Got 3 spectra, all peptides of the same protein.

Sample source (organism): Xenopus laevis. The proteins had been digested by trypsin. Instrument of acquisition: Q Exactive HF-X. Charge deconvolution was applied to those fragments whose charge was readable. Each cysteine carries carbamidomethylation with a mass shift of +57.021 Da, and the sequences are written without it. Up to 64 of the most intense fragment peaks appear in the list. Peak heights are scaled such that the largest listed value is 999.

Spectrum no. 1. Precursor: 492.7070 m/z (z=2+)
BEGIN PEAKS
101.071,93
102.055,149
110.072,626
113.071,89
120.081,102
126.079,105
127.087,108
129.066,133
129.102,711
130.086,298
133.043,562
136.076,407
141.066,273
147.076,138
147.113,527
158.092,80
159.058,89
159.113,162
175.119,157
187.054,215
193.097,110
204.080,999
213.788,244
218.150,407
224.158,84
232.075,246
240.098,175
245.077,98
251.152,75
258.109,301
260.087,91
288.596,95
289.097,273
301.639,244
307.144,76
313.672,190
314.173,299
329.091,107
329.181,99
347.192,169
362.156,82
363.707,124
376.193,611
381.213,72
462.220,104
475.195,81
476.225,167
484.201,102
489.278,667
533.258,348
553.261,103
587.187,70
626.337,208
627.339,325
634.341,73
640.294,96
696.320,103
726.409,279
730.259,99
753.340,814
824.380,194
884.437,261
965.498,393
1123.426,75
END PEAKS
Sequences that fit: {"CAGYADEAK": "99%"}
Ion assignments:
147.11  y1
218.15  y2
347.19  y3
462.22  y4
533.26  y5
696.32  y6
753.34  y7
824.38  y8
232.08  b2
289.10  b3
129.10  y1-H2O
130.09  y1-NH3
329.18  y3-H2O
133.04  a1
204.08  a2
102.06  immonium E
136.08  immonium Y

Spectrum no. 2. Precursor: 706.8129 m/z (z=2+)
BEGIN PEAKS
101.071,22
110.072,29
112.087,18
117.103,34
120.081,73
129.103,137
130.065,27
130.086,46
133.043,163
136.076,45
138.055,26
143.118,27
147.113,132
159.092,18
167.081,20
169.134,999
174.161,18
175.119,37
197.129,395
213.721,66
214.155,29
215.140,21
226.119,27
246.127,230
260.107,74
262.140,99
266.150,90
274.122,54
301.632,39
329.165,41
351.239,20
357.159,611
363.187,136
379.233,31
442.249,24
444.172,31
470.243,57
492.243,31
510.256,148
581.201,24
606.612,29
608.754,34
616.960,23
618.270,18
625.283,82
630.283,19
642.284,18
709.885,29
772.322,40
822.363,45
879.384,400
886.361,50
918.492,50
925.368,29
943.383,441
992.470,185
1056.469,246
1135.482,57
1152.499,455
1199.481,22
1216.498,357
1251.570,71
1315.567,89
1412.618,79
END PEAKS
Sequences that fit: {"PVCIGNM(+15.99)DFTDK": "99%"}
Ion assignments:
147.11  y1
262.14  y2
363.19  y3
510.26  y4
625.28  y5
772.32  y6
886.36  y7
943.38  y8
1056.47  y9
1216.50  y10
608.75  y10²⁺
1315.57  y11
197.13  b2
357.16  b3
470.24  b4
129.10  y1-H2O
130.09  y1-NH3
492.24  y4-H2O
822.36  y7-CH4SO
879.38  y8-CH4SO
925.37  y8-H2O
992.47  y9-CH4SO
1152.50  y10-CH4SO
1199.48  y10-NH3
1251.57  y11-CH4SO
169.13  a2
329.17  a3
442.25  a4
1412.62  precursor
246.13  int CI-CO
260.11  int VC
274.12  int CI
120.08  immonium F
133.04  immonium C(cam)

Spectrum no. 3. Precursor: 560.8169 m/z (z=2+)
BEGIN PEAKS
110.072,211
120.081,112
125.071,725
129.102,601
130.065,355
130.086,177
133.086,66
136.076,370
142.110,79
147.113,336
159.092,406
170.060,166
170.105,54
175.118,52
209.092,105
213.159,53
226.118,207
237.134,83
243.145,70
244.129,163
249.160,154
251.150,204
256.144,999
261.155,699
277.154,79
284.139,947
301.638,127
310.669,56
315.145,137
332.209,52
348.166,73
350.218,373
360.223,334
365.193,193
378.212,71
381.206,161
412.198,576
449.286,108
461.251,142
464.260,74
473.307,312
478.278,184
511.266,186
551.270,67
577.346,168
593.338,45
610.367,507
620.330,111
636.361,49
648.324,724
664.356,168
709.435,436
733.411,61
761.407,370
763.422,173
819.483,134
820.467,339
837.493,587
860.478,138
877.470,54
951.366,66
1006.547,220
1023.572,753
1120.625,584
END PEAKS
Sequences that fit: {"PWQVHLVNK": "99%"}
Ion assignments:
147.11  y1
261.16  y2
360.22  y3
473.31  y4
610.37  y5
709.44  y6
837.49  y7
1023.57  y8
284.14  b2
412.20  b3
511.27  b4
648.32  b5
761.41  b6
381.21  b6²⁺
860.48  b7
129.10  y1-H2O
130.09  y1-NH3
243.15  y2-H2O
244.13  y2-NH3
593.34  y5-NH3
820.47  y7-NH3
1006.55  y8-NH3
256.14  a2
620.33  a5
733.41  a6
1120.63  precursor
213.16  int LV
237.13  int VH
251.15  int HL
315.15  int WQ
350.22  int VHL
365.19  int QVH
449.29  int VHLV
464.26  int HLVN
478.28  int QVHL
551.27  int WQVH
110.07  immonium H
159.09  immonium W

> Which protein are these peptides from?
Coagulation factor IX (f9.L, A0A1L8F826).

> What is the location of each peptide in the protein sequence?
PWQVHLVNK (240-248), PVCIGNMDFTDK (334-345), CAGYADEAK (398-406).

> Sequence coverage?
Of the 463 residues in the protein, the peptides cover 30, or 6%.